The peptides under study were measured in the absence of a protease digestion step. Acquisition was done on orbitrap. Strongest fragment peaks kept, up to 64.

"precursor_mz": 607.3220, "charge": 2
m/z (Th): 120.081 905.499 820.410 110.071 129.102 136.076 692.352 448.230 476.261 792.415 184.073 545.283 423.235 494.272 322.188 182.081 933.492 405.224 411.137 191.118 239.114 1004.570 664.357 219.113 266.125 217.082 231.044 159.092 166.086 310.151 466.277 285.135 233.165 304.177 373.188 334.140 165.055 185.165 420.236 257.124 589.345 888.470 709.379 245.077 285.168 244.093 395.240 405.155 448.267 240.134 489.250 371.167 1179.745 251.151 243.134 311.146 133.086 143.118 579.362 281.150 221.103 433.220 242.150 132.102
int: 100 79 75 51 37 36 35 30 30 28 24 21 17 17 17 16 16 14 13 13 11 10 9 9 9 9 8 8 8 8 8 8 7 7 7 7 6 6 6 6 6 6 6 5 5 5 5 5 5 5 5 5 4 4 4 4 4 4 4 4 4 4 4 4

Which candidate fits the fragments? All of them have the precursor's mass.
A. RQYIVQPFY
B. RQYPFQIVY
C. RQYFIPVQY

It's B: RQYPFQIVY.

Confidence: 0.99
Peak assignments:
y1 +Y: 182.081
y2 +V: 281.150
b2 +RQ: 285.168
b3 +Y: 448.230
b4 +P: 545.283
b5 +F: 692.352
b6 +Q: 820.410
b7 +I: 933.492
a3: 420.236
a5: 664.357
a6: 792.415
a7: 905.499
PFQ internal: 373.188
immonium F: 120.081
immonium Y: 136.076